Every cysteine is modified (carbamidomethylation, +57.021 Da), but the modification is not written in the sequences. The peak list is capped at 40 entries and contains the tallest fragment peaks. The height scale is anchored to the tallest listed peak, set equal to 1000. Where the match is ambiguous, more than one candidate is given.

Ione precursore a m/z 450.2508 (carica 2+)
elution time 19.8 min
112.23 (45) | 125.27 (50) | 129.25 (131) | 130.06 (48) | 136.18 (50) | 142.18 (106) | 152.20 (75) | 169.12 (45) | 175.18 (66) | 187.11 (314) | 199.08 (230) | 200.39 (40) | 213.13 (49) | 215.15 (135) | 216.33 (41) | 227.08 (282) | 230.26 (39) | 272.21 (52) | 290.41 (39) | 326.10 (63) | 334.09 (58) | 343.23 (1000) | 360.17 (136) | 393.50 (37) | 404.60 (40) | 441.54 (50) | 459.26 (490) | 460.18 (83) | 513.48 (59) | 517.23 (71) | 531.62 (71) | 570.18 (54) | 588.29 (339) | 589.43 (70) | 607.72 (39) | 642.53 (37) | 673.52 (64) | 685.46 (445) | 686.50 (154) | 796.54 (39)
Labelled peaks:
- y_1, 175.18
- y_3, 360.17
- y_4, 459.26
- y_4^2, 230.26
- y_5, 588.29
- y_6, 685.46
- y_6^2, 343.23
- b_2, 215.15
- a_2, 187.11
- y_4 M+1, 460.18
- y_5 M+1, 589.43
- y_6 M+1, 686.50
Best hit: LTPEVQGR (confidence 99%)
Modifications: none; Molecular formula: C38H66N12O13; Theoretical neutral mass: 898.4872 Da; Mass error: -0.2 ppm; Cleavages seen: 5 of 7; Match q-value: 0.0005; Observed mass: 898.487 Da

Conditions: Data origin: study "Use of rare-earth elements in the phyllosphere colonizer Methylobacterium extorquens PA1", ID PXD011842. Material from Methylorubrum extorquens PA1 was analysed. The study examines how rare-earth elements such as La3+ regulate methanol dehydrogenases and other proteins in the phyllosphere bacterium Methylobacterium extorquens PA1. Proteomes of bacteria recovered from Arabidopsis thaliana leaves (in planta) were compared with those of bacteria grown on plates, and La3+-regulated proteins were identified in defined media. Experimental condition: strain: PA1; material: bacterial cells. The peptides come from proteins digested with trypsin. The instrument in this experiment was Orbitrap Fusion; ions were fragmented by HCD. The fragment scans are low resolution (about ±0.5 m/z).